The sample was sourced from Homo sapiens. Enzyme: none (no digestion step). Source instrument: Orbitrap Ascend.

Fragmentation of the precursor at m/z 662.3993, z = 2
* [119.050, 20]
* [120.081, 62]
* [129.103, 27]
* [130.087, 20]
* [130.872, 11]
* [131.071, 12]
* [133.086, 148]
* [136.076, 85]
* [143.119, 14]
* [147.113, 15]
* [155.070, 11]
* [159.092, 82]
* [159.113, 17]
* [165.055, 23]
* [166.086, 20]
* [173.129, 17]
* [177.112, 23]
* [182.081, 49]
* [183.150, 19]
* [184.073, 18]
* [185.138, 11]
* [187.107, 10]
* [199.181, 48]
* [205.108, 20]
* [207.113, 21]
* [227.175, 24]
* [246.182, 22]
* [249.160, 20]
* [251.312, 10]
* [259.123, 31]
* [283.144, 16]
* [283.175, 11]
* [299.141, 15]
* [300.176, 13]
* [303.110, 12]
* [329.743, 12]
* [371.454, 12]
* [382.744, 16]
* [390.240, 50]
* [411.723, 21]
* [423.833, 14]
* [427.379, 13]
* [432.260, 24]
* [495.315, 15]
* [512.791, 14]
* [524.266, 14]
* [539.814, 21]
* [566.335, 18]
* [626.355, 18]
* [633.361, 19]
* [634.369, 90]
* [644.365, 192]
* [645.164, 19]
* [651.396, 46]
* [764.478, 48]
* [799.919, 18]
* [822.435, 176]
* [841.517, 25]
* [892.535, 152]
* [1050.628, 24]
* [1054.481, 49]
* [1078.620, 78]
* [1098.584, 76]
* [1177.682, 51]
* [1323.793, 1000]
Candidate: RVQPGLLQWVK
Reliability: 99%
Close rivals: -
Modifications: none | Formula: C62H102N18O14 | Monoisotopic mass: 1322.7823 Da | Precursor error: +1.3 ppm | Protein: Dermokine (DMKN, Q6E0U4) | Position in protein: 464-474 | Protein's organism: Homo sapiens | Measured neutral mass: 1322.784 Da | Order not fixed by the main ion series: R1-L6
Marked peaks: 1323.793 [parent], 892.535 [b8], 634.369 [b6-NH3], 159.092 [imm(W)], 1078.620 [b9], 1177.682 [b10], 764.478 [b7], 651.396 [b6], 129.103 [y1-H2O], 1050.628 [a9], 432.260 [y3], 246.182 [y2], 539.814 [b9++], 130.087 [y1-NH3], 382.744 [b7++], 147.113 [y1]